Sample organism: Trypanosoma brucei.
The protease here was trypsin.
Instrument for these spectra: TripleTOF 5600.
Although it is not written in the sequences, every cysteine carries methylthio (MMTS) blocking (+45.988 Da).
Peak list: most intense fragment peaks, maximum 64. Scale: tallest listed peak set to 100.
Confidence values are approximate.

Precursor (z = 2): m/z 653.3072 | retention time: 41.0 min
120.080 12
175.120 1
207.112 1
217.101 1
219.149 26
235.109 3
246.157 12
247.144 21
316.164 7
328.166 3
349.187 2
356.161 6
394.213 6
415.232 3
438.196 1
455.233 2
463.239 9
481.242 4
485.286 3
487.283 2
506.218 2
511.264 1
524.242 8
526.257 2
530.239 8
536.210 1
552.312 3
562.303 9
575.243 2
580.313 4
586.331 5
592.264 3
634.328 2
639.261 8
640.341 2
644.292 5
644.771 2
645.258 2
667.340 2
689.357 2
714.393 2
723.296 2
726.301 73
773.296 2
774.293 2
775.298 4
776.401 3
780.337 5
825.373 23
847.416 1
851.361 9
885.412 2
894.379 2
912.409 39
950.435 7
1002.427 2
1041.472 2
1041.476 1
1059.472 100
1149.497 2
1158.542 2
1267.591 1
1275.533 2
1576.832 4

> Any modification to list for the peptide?
None.

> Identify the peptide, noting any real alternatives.
FVFSVSDYDAR (prob. 99%)

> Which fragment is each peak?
{"1059.472": "y_9", "726.301": "y_6", "912.409": "y_8", "219.149": "a_2", "825.373": "y_7", "247.144": "b_2", "120.080": "Imm-F", "246.157": "y_2", "562.303": "b_5-H2O", "463.239": "b_4-H2O", "524.242": "y_4", "639.261": "y_5", "530.239": "y_9^2", "394.213": "b_3", "644.292": "precursor-H2O^2", "481.242": "b_4", "580.313": "b_5", "235.109": "internal FS", "552.312": "a_5", "667.340": "b_6", "894.379": "y_8-H2O", "1041.472": "y_9-H2O", "1158.542": "y_10", "217.101": "internal FS-H2O", "175.120": "y_1", "207.112": "internal FS-CO"}

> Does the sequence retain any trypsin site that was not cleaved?
It has none.

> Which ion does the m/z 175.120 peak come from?
m/z 175.120 is assigned as y_1, that is, the last residue (R), charge 1+.

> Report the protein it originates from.
Retrotransposon hot spot (RHS) protein, putative (3B10.180, Q584M8), residues 499 to 509.